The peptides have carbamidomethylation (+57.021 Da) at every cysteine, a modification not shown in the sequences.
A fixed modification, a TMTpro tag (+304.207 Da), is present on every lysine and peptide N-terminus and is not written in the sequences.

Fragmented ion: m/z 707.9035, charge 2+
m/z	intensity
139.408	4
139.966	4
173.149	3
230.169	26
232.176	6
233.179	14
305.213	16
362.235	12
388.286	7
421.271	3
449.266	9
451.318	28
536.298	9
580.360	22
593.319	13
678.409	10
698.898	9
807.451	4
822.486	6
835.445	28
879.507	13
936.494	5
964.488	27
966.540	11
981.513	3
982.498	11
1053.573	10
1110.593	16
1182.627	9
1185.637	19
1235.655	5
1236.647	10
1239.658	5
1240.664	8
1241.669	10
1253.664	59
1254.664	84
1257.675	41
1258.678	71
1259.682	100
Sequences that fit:
* GSSGLEEK, probability 0.99
Elemental formula: C48[13C]14H105N11[15N]4O21 | Theoretical neutral mass: 1413.7961 Da | Mass error: -2.5 ppm | Intensity explained: 30% | Bond coverage: 6 of 7 | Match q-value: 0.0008 | Protein match: Complement component C6 (C6, P13671) | Organism: Homo sapiens | Order taken from the database: L5-E6
Fragment annotation: {"305.213": "cleaved tag", "362.235": "b1", "421.271": "a2", "449.266": "b2", "451.318": "y1", "536.298": "b3", "580.360": "y2", "593.319": "b4", "698.898": "precursor-H2O^2", "807.451": "a6", "822.486": "y4", "835.445": "b6", "879.507": "y5", "936.494": "a7", "964.488": "b7", "966.540": "y6", "1053.573": "y7"}

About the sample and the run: In terms of species, the sample is from Homo sapiens. Digestion enzyme: trypsin. Recorded with HCD fragmentation (instrument: Orbitrap Exploris 480).